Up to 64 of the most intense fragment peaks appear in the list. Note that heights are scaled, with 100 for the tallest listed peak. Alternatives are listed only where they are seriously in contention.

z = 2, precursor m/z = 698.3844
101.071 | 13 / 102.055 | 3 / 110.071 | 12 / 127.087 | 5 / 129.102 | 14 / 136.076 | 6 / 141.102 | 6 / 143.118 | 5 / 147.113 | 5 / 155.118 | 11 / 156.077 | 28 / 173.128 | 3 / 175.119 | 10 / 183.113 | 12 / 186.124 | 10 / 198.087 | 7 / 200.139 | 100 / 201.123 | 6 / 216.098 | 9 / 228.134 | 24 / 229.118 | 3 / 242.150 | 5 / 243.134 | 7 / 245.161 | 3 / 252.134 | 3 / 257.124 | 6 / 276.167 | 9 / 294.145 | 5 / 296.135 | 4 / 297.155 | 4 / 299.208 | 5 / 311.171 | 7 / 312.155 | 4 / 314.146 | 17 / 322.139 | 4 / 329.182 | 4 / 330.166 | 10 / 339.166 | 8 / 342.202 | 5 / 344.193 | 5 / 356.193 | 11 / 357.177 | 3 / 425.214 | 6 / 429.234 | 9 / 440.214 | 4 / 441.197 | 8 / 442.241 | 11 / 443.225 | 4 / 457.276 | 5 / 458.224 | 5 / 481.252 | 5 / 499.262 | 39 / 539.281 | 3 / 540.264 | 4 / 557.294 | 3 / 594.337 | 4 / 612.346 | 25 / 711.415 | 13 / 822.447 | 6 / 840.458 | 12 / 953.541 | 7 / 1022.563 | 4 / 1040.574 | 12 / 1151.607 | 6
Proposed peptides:
- NIQSLEVIGKGTH: near certain
Modified residues: none
Chemical formula: C60H102N18O20
Monoisotopic mass: 1394.7518 Da
Mass error: +1.8 ppm
Bonds covered: 11 of 12
Organism: Homo sapiens
Observed mass: 1394.754 Da
Order not fixed by the main ion series: N1-I2
Peak labels: {"101.071": "imm. Q", "102.055": "imm. E", "110.071": "imm. H", "156.077": "y1", "173.128": "internal SL-CO", "183.113": "internal SL-H2O", "186.124": "internal GK", "198.087": "internal QS-H2O", "200.139": "a2", "201.123": "internal SL", "216.098": "internal QS", "228.134": "b2", "229.118": "internal EV", "242.150": "internal IQ", "243.134": "internal LE", "257.124": "y2", "296.135": "y3-H2O", "299.208": "internal IGK", "311.171": "internal IQS-H2O", "312.155": "internal SLE-H2O", "314.146": "y3", "329.182": "internal IQS", "330.166": "internal SLE", "339.166": "b3-NH3", "342.202": "internal LEV", "344.193": "internal GKGT", "356.193": "b3", "425.214": "b4-H2O", "429.234": "internal SLEV", "442.241": "y4", "443.225": "b4", "458.224": "internal QSLE", "481.252": "y5-H2O", "499.262": "y5", "539.281": "b5-NH3", "594.337": "y6-H2O", "612.346": "y6", "711.415": "y7", "822.447": "y8-H2O", "840.458": "y8", "953.541": "y9", "1022.563": "y10-H2O", "1040.574": "y10", "1151.607": "y11-NH3"}

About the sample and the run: The biological material was derived from Homo sapiens. Recorded for this sample: clinical group: histologically normal; time: adult; material: platelets; extract: SDS-PAGE gel protein fractionation; method: gel fractionation, LTQ Orbitrap Velos; fraction: 02. Fragmentation was carried out by HCD.